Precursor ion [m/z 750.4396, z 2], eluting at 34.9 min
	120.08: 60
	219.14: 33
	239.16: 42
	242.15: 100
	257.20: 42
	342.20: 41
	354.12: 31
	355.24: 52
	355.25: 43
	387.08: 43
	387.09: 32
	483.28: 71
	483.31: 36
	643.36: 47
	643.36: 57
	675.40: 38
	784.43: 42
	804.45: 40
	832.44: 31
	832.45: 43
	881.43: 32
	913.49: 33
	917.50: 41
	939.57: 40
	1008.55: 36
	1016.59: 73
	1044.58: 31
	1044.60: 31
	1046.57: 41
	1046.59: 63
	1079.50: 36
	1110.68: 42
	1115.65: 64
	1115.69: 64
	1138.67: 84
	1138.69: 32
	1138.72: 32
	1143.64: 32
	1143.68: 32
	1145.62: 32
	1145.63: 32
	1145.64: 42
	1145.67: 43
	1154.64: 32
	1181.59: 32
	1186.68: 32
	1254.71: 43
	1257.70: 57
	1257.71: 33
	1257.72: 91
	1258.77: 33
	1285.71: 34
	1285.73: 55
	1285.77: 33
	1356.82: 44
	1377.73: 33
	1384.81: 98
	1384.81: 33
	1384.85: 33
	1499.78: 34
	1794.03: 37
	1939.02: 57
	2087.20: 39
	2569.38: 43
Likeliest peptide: LQLVEISRAQFVP
ID confidence: 99%
Modified residues: none
Molecular formula: C69H114N18O19
Intensity explained: 29%
Protein match: Alpha-2-HS-glycoprotein (AHSG, P12763)
Neutral mass: 1498.865 Da
Residues whose order the peaks leave open: L1-Q2, E5-I6, S7-R8, A9-Q10
Assignments: [(242.15, "b2"), (342.20, "int(LVE)"), (355.24, "b3"), (643.36, "b11++"), (804.45, "y7"), (939.57, "b8"), (1046.57, "y9"), (1110.68, "a10"), (1138.67, "b10"), (1145.63, "y10"), (1257.72, "a11"), (1285.73, "b11"), (1356.82, "a12"), (1384.81, "b12")]

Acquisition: The specimen is from Homo sapiens. Sample conditions: run type: fraction series; strain: IHW09043; material: HLA-homozygous B lymphoblastoid cells; medium: RPMI with 15% fetal bovine serum and sodium pyruvate; extract: HLA-DQ-bound peptides (SPVL3 antibody affinity eluate); fraction: RP-HPLC fraction 24. Enzyme: none (no digestion step). Source instrument: TripleTOF 5600.